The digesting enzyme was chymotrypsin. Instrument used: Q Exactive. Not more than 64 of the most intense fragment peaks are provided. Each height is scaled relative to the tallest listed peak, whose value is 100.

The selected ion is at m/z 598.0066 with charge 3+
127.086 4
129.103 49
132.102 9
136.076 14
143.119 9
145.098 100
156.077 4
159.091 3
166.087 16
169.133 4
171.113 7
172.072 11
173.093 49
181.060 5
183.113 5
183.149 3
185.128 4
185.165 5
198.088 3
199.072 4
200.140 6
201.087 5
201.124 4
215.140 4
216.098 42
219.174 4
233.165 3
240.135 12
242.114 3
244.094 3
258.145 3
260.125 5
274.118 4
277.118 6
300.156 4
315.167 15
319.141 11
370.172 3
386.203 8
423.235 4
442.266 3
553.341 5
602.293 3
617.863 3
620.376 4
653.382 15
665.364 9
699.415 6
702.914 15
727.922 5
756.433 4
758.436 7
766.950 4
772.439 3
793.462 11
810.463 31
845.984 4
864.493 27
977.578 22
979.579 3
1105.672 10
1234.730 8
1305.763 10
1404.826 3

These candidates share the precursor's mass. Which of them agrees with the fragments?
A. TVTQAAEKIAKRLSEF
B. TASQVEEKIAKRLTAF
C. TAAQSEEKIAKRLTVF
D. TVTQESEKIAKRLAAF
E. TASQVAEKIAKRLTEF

Best fit: E
Matched ions (b and y): 3 for A, 11 for B, 4 for C, 3 for D and 18 for E.

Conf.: almost certain
Identified fragments: {"166.09": "y1", "665.36": "y5", "793.46": "y6", "864.49": "y7", "977.58": "y8", "1105.67": "y9", "553.34": "y9^2+", "1234.73": "y10", "617.86": "y10^2+", "1305.76": "y11", "653.38": "y11^2+", "1404.83": "y12", "702.91": "y12^2+", "766.95": "y13^2+", "810.46": "y14^2+", "845.98": "y15^2+", "173.09": "b2", "260.13": "b3", "277.12": "y2-18", "758.44": "y13-17^2+", "242.11": "b3-18", "370.17": "b4-18", "145.10": "a2", "143.12": "internal VA-28", "171.11": "internal VA", "185.13": "internal IA", "198.09": "internal SQ-18", "200.14": "internal AK", "201.09": "internal AE", "215.14": "internal LT", "216.10": "internal SQ", "240.14": "internal EK-18", "258.15": "internal EK", "300.16": "internal VAE", "315.17": "internal SQV", "386.20": "internal ASQV", "442.27": "internal AEKI"}